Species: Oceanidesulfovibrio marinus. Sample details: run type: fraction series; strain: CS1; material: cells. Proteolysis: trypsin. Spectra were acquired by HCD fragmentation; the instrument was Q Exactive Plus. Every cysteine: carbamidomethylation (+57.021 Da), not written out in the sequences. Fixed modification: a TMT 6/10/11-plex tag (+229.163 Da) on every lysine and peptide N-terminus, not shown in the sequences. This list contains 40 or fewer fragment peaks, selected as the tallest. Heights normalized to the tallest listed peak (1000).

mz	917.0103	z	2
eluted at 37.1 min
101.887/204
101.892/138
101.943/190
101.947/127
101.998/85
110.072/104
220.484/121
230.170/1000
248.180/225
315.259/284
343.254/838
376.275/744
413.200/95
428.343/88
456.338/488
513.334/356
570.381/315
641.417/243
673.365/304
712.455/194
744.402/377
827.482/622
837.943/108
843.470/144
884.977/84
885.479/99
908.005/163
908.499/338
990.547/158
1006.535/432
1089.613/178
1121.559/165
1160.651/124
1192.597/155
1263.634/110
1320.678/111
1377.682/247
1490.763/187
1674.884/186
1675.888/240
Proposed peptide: LINAADYVACHK
Confidence: near certain
Modifications: only the fixed ones
Formula: C76[13C]8H135N19[15N]2O22S
Precursor mass error: +2.2 ppm
Cleavages seen: 11 of 11
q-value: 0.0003
From protein: Pyruvate:ferredoxin oxidoreductase (nifJ, A0ABX6NC80)
Residues: 478-489
Species: Oceanidesulfovibrio marinus
Precursor neutral mass: 1832.006 Da
Cleavage: one end was not made by the enzyme
Annotation:
101.887/204 [none]
101.892/138 [none]
101.943/190 [none]
101.947/127 [none]
101.998/85 [none]
110.072/104 [imm. H]
220.484/121 [none]
230.170/1000 [intact tag]
248.180/225 [none]
315.259/284 [a1+]
343.254/838 [b1+]
376.275/744 [y1+]
413.200/95 [none]
428.343/88 [a2+]
456.338/488 [b2+]
513.334/356 [y2+]
570.381/315 [b3+]
641.417/243 [b4+]
673.365/304 [y3+]
712.455/194 [b5+]
744.402/377 [y4+]
827.482/622 [b6+]
837.943/108 [none]
843.470/144 [y5+]
884.977/84 [none]
885.479/99 [none]
908.005/163 [precursor-H2O++]
908.499/338 [precursor-NH3++]
990.547/158 [b7+]
1006.535/432 [y6+]
1089.613/178 [b8+]
1121.559/165 [y7+]
1160.651/124 [b9+]
1192.597/155 [y8+]
1263.634/110 [y9+]
1320.678/111 [b10+]
1377.682/247 [y10+]
1490.763/187 [y11+]
1674.884/186 [none]
1675.888/240 [none]